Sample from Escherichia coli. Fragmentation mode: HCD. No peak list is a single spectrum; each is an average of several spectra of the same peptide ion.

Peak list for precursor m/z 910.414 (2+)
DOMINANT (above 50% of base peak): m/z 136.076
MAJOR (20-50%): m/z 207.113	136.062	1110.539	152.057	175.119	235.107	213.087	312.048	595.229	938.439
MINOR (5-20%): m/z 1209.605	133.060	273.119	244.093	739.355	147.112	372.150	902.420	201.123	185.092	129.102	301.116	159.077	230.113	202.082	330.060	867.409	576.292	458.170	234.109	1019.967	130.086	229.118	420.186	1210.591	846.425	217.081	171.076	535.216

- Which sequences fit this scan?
  #1 PDM[Oxidation]NHVTAAQYQAAMR: very likely
#2 PDMNH[Oxidation]VTAAQYQAAMR: long shot
The doubt is over which residue is modified.

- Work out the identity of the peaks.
  175.119 = y1+ +R | 576.292 = y5+ | 739.355 = y6+ +Y | 867.409 = y7+ +Q | 938.439 = y8+ +A | 1110.539 = y10+ +TA | 1209.605 = y11+ +V | 213.087 = b2+ +PD | 185.092 = a2+ | 420.186 = int(QYQ) | 136.076 = imm(Y) | 1210.591 = y11+ 13C

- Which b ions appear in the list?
  b2.

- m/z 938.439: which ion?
  The peak at m/z 938.439 is assigned to y8+, which represents the last 8 residues (AQYQAAMR), charge 1+.

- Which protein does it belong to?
  Cytochrome bd-II ubiquinol oxidase subunit 1 (appC, P26459), residues 362 to 377.

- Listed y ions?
  y1, y5, y6, y7, y8, y10 and y11.